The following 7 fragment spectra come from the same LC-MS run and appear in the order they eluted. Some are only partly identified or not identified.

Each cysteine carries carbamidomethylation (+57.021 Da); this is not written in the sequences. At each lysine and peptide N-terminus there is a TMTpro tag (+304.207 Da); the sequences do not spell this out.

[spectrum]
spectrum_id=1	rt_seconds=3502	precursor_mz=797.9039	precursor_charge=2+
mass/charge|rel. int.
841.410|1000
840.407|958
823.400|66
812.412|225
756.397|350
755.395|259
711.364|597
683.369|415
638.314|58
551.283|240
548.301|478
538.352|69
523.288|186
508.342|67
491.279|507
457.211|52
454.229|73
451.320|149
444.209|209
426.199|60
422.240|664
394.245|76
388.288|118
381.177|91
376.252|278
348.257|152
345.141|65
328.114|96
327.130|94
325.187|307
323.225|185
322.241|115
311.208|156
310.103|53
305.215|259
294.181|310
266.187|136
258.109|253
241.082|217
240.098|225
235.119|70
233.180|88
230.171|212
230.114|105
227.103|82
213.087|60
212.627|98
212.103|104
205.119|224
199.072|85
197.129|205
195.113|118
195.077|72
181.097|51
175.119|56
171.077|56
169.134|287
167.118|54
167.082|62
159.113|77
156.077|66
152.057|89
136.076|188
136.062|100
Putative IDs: {"ADGYEPPVQESV": "low, 45%"}
Fragment ions: imm. Y at 136.076, y2 at 205.119, int PPV at 294.181, tag ion at 305.215, int PVQ at 325.187, int QES-H2O at 327.130, int QES at 345.141, a1 at 348.257, b1 at 376.252, int PPVQ at 422.240, y4-H2O at 444.209, int PVQE at 454.229, b2 at 491.279, b3 at 548.301, int PPVQE at 551.283, int PPVQES at 638.314, a4 at 683.369, b4 at 711.364, y7 at 755.395, a5 at 812.412, b5 at 840.407, b5 iso1 at 841.410

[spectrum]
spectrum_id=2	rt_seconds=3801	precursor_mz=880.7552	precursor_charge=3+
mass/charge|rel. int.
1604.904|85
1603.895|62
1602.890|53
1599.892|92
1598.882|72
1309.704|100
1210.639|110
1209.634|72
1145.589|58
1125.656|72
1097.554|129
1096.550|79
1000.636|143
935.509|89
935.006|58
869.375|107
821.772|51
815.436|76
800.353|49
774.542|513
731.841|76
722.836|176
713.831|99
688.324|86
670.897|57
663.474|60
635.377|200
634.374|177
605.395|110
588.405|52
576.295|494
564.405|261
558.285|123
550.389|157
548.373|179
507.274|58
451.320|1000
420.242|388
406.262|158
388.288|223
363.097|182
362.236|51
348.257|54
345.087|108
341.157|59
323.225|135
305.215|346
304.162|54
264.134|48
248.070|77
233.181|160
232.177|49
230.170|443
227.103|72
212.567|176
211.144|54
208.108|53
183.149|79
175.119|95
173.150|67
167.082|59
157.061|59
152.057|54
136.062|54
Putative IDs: {"DSS[+79.9663]PASGTDRDS[+79.9663]PEPLLK": "high, 95%"}
Chemical formula: C93[13C]14H178N24[15N]4O44P2
Intensity explained: 40%
Cleavages seen: 6 of 17
From protein: Homeobox protein HMX3 (Hmx3, P42581)
Residues: 142-159
Fragment ions: tag ion at 305.215, b1 at 420.242, y1 at 451.320, b2 at 507.274, y2 at 564.405, b3-H3PO4 at 576.295, y9-H3PO4++ at 670.897, b11-H3PO4++ at 688.324, y4 at 774.542, y15-H3PO4++ at 935.006, y15-H3PO4++ iso1 at 935.509, y6 at 1000.636

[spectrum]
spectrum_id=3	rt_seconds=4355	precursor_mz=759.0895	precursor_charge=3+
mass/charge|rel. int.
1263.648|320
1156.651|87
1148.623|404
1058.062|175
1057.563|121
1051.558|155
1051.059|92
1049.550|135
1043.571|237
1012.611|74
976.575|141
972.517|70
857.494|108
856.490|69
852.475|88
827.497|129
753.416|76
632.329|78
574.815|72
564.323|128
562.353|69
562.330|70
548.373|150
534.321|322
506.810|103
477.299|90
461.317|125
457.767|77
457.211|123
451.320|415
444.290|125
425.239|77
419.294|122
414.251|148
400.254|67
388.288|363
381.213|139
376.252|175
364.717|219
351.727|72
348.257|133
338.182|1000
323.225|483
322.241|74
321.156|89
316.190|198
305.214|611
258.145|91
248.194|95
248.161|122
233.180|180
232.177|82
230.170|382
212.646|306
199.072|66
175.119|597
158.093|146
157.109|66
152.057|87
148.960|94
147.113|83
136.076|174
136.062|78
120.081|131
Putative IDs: {"RVSISEGDDKIEYR": "high, 90%"}
Chemical formula: C86[13C]14H165N23[15N]4O32
Intensity explained: 38%
Cleavages seen: 6 of 13
From protein: rRNA 2'-O-methyltransferase fibrillarin (Fbl, P35550)
Residues: 128-141
Fragment ions: imm. Y at 136.076, y1-H2O at 157.109, y1-NH3 at 158.093, y1 at 175.119, tag ion at 305.214, y2-NH3 at 321.156, y2 at 338.182, b1 at 461.317, y5++ at 506.810, y6++ at 564.323, b8++ at 574.815, b9++ at 632.329, precursor-NH3+++ at 753.416, b6 at 976.575, y5 at 1012.611, b8 at 1148.623, b9 at 1263.648

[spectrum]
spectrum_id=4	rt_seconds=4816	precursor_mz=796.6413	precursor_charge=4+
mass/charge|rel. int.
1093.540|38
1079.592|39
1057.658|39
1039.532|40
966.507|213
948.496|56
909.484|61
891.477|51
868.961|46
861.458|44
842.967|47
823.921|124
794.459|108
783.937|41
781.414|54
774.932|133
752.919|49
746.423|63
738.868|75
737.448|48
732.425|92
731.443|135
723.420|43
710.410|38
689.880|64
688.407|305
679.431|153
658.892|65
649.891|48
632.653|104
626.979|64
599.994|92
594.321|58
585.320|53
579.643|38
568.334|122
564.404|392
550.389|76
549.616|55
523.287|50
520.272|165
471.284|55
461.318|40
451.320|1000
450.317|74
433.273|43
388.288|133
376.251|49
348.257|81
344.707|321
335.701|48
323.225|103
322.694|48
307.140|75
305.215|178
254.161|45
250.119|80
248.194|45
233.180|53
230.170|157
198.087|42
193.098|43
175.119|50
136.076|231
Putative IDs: {"RGTS[+79.9663]PRPPEGGLGYS[+79.9663]QLGDDDLK": "low, 55%", "RGTS[+79.9663]PRPPEGGLGY[+79.9663]SQLGDDDLK": "low, 40%"}
Localization is not certain.
From protein: Cyclin-dependent kinase 11B (Cdk11b, P24788)
Residues: 738-760
Fragment ions (top candidate): imm. Y at 136.076, int PR at 254.161, tag ion at 305.215, b4-H3PO4++ at 344.707, y1 at 451.320, b1 at 461.318, b6-H3PO4++ at 471.284, b6++ at 520.272, b13+++ at 549.616, y2 at 564.404, b8-H3PO4++ at 568.334, y3 at 679.431, b4-H3PO4 at 688.407, b11-H3PO4++ at 689.880, b11++ at 738.868, b12-H3PO4++ at 746.423, b13-H3PO4++ at 774.932, y4 at 794.459, b13++ at 823.921, y5-H2O at 891.477, y5 at 909.484, y6-H2O at 948.496, y6 at 966.507, b6 at 1039.532, y7 at 1079.592

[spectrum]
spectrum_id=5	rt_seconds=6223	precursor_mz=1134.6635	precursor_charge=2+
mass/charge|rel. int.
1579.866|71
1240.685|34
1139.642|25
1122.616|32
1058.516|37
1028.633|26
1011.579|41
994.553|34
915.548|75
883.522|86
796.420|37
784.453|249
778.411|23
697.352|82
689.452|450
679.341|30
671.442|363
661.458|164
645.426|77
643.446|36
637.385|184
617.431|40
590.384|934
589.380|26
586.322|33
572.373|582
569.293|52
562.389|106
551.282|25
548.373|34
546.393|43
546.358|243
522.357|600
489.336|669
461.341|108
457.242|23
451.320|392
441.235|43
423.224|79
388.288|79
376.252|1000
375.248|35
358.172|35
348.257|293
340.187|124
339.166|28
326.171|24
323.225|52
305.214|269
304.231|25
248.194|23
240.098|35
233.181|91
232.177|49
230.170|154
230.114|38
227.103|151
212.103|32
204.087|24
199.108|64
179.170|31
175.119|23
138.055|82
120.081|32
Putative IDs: {"ALTVPELTQQVFDAK": "very high, 99%"}
Chemical formula: C91[13C]14H172N20[15N]4O30
Intensity explained: 83%
Cleavages seen: 13 of 14
From protein: Tubulin beta-5 chain (Tubb5, P99024)
Residues: 283-297
Fragment ions: imm. F at 120.081, int PE-CO at 199.108, int TQ-H2O at 212.103, int PE at 227.103, int TQ at 230.114, tag ion at 305.214, int VPE at 326.171, int PEL at 340.187, a1 at 348.257, int TQQ at 358.172, b1 at 376.252, int PELT at 441.235, y1 at 451.320, int TQQV at 457.242, a2 at 461.341, b2 at 489.336, y2 at 522.357, a3 at 562.389, int PELTQ at 569.293, b3-H2O at 572.373, b3 at 590.384, y3 at 637.385, a4 at 661.458, b4-H2O at 671.442, b4 at 689.452, int PELTQQ at 697.352, y4 at 784.453, y5 at 883.522, b6 at 915.548, y6-NH3 at 994.553, y6 at 1011.579, b7 at 1028.633, y7-NH3 at 1122.616, y7 at 1139.642, y8 at 1240.685, y11 at 1579.866

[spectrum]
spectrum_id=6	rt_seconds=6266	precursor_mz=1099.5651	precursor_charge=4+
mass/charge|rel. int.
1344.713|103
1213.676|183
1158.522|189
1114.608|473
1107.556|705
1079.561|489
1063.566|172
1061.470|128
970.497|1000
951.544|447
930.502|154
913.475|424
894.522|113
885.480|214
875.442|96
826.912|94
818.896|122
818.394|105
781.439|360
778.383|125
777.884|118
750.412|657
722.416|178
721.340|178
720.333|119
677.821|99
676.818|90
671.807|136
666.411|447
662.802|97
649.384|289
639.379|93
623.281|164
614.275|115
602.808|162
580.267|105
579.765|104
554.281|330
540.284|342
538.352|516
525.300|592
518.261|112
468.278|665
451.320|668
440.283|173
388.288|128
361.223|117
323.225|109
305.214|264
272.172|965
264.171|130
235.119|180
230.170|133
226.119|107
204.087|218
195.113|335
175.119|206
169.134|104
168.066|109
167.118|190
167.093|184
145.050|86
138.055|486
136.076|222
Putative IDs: {"YGPQYGHPPPPPPPPDYGPHADSPVLM[+15.9949]VYGLDQSK": "high, 85%"}
Chemical formula: C191[13C]14H298N44[15N]4O57S
Intensity explained: 63%
Cleavages seen: 15 of 34
From protein: Heterogeneous nuclear ribonucleoprotein L (Hnrnpl, Q8R081)
Residues: 356-390
Fragment ions: imm. Y at 136.076, int PP-CO at 167.118, int PP at 195.113, int PQ at 226.119, int HP at 235.119, tag ion at 305.214, a1 at 440.283, y1 at 451.320, b1 at 468.278, b2 at 525.300, y2 at 538.352, b7++ at 554.281, b8++ at 602.808, y3-NH3 at 649.384, y3 at 666.411, a4 at 722.416, b4 at 750.412, y4 at 781.439, a5 at 885.480, y5 at 894.522, b5 at 913.475, y6 at 951.544, b6 at 970.497, a7 at 1079.561, b7 at 1107.556, y7 at 1114.608, y8 at 1213.676

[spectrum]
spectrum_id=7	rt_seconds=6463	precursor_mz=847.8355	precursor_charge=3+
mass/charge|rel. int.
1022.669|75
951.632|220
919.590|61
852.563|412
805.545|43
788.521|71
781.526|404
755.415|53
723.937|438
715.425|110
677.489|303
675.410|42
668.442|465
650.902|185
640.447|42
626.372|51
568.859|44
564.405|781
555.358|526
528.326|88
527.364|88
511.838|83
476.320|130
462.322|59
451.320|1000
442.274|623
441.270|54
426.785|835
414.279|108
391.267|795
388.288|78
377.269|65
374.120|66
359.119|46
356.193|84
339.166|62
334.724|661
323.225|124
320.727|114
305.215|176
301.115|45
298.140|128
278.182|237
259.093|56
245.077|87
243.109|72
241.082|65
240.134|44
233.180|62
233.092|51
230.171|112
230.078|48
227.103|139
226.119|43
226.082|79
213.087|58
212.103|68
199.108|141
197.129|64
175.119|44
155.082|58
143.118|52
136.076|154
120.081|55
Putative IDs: {"HILLAVANDEELNQLLK": "very high, 99%"}
Chemical formula: C102[13C]14H195N25[15N]4O33
Intensity explained: 76%
Cleavages seen: 15 of 16
Fragment ions: int ND at 230.078, int EE-H2O at 241.082, int NQ at 243.109, int DE at 245.077, int EE at 259.093, b2++ at 278.182, int AND at 301.115, tag ion at 305.215, b3++ at 334.724, int LNQ at 356.193, int NDE at 359.119, int DEE at 374.120, b4++ at 391.267, a1 at 414.279, b5++ at 426.785, b1 at 442.274, y1 at 451.320, b6++ at 476.320, b7++ at 511.838, a2 at 527.364, b2 at 555.358, y2 at 564.405, b8++ at 568.859, b9++ at 626.372, a3 at 640.447, b3 at 668.442, y3 at 677.489, b11++ at 755.415, b4 at 781.526, y4-NH3 at 788.521, y4 at 805.545, b5 at 852.563, y5 at 919.590, b6 at 951.632, b7 at 1022.669

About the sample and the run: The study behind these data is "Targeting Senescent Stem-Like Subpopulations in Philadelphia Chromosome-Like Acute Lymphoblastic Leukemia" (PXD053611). Material from Mus musculus was analysed. The study looks for mechanisms of therapeutic escape in CRLF2-rearranged Ph-like acute lymphoblastic leukemia patient-derived xenografts treated in vivo with the JAK inhibitor ruxolitinib. Leukemia cells harvested at five treatment timepoints from two xenograft models were combined in one TMT16 phosphoproteomics pool. The pool was fractionated, and each run is one fraction. Conditions of this sample: run type: fraction series; material: leukemia cells from xenograft; health: CRLF2-rearranged Ph-like B-cell acute lymphoblastic leukemia; treatment: ruxolitinib in vivo; extract: TiO2 phosphopeptide enrichment; mixed channels: ruxolitinib 0, 3, 7, 28, 56 days in two xenograft models; fraction: 18. Proteolysis: trypsin. Acquisition: HCD on Q Exactive HF.